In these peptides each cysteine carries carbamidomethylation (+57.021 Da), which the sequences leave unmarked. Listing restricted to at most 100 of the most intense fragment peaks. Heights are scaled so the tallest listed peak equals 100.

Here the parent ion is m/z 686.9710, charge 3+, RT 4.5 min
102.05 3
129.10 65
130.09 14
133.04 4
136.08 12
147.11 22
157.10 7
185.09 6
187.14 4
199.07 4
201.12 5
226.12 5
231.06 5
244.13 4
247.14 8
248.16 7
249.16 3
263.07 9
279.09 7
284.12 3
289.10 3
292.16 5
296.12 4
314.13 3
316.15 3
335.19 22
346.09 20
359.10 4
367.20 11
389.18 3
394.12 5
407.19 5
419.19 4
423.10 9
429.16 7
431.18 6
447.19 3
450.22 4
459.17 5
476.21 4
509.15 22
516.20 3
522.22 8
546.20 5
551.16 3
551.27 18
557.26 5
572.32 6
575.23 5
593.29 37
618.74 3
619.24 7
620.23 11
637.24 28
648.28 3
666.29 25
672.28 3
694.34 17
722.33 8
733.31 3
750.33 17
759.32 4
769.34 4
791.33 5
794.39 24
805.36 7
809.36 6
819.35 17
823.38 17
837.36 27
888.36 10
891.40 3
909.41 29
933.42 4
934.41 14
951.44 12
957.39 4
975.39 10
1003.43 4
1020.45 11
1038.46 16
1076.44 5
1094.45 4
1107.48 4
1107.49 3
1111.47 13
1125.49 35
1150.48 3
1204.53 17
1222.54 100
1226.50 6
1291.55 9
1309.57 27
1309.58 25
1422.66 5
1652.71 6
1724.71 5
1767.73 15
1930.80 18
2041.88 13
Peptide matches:
1) KYDDDISPSEDKDTDSTK (99%)
Molecular formula: C84H131N21O39 | Calculated monoisotopic mass: 2057.8913 Da | Share of listed intensity explained: 73% | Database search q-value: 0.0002 | Observed mass: 2057.891 Da | Order taken from the database: none
Peak annotations: 147.11 (y1) | 248.16 (y2) | 335.19 (y3) | 450.22 (y4) | 551.27 (y5) | 666.29 (y6) | 794.39 (y7) | 909.41 (y8) | 1038.46 (y9) | 1125.49 (y10) | 1222.54 (y11) | 1309.58 (y12) | 1422.66 (y13) | 769.34 (y14(2+)) | 1652.71 (y15) | 1767.73 (y16) | 1930.80 (y17) | 292.16 (b2) | 407.19 (b3) | 522.22 (b4) | 637.24 (b5) | 750.33 (b6) | 837.36 (b7) | 419.19 (b7(2+)) | 934.41 (b8) | 1150.48 (b10) | 1724.71 (b15) | 129.10 (y1-H2O) | 130.09 (y1-NH3) | 648.28 (y6-H2O) | 891.40 (y8-H2O) | 1020.45 (y9-H2O) | 1107.48 (y10-H2O) | 1204.53 (y11-H2O) | 1291.55 (y12-H2O) | 957.39 (y17-NH3(2+)) | 389.18 (b3-H2O) | 619.24 (b5-H2O) | 620.23 (b5-NH3) | 819.35 (b7-H2O) | 1003.43 (b9-H2O) | 722.33 (a6) | 809.36 (a7) | 157.10 (internal-SP-CO) | 185.09 (internal-SP) | 201.12 (internal-IS) | 231.06 (internal-DD) | 244.13 (internal-DK) | 279.09 (internal-YD) | 296.12 (internal-PSE-H2O) | 314.13 (internal-PSE) | 316.15 (internal-DIS) | 346.09 (internal-DDD) | 394.12 (internal-YDD) | 429.16 (internal-PSED) | 431.18 (internal-DDIS) | 459.17 (internal-DDDI) | 509.15 (internal-YDDD) | 557.26 (internal-PSEDK) | 672.28 (internal-PSEDKD) | 102.05 (Imm-E) | 136.08 (Imm-Y)

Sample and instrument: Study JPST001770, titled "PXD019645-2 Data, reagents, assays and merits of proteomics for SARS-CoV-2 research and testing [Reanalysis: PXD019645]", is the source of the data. Enzyme: trypsin. Acquisition was done on Orbitrap Fusion Lumos.